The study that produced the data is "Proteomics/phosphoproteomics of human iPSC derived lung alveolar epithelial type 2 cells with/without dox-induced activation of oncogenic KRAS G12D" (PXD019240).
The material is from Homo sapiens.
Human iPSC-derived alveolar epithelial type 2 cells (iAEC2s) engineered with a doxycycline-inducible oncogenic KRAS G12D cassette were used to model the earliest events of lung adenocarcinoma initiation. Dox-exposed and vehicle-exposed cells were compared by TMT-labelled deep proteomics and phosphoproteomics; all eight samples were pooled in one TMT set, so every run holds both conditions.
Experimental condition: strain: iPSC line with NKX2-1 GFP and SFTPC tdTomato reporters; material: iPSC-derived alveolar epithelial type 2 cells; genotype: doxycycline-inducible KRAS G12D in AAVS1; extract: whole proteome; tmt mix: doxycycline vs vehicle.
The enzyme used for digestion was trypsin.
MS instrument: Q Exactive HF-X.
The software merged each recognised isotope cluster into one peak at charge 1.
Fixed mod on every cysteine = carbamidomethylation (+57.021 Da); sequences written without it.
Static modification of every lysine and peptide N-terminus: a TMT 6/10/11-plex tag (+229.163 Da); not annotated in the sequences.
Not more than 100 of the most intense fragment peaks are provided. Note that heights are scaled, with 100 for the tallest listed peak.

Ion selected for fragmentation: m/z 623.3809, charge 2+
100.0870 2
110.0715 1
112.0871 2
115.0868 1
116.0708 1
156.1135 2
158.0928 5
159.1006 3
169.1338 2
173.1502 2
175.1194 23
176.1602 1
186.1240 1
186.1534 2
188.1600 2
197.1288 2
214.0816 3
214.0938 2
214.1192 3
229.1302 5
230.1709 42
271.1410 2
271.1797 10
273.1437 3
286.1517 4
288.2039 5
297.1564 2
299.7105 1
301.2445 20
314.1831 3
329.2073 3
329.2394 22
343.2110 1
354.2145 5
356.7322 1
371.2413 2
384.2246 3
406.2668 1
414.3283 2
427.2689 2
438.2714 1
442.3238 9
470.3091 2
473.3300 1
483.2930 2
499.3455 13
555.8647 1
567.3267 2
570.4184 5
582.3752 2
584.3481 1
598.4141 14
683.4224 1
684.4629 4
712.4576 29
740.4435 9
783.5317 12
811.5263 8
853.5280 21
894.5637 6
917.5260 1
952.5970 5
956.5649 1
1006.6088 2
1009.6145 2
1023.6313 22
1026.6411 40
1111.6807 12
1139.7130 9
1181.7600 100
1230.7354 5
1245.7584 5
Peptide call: VLGVNVM(ox)LR (99%)
Mass error: -0.4 ppm; Share of listed intensity explained: 50%; Observed mass: 1244.747 Da; Stretches of unproven order: none
Assigned peaks: 112.0871 [imm. R-17], 158.0928 [y1-17], 175.1194 [y1], 230.1709 [tag ion], 271.1410 [internal-GVN], 271.1797 [y2-17], 288.2039 [y2], 301.2445 [a1], 329.2394 [b1], 371.2413 [y3-64], 384.2246 [internal-LGVN], 414.3283 [a2], 442.3238 [b2], 470.3091 [y4-64], 499.3455 [b3], 570.4184 [a4], 598.4141 [b4], 683.4224 [y6-64], 684.4629 [a5], 712.4576 [b5], 740.4435 [y7-64], 783.5317 [a6], 811.5263 [b6], 853.5280 [y8-64], 894.5637 [b7-64], 917.5260 [y8], 1245.7584 [p]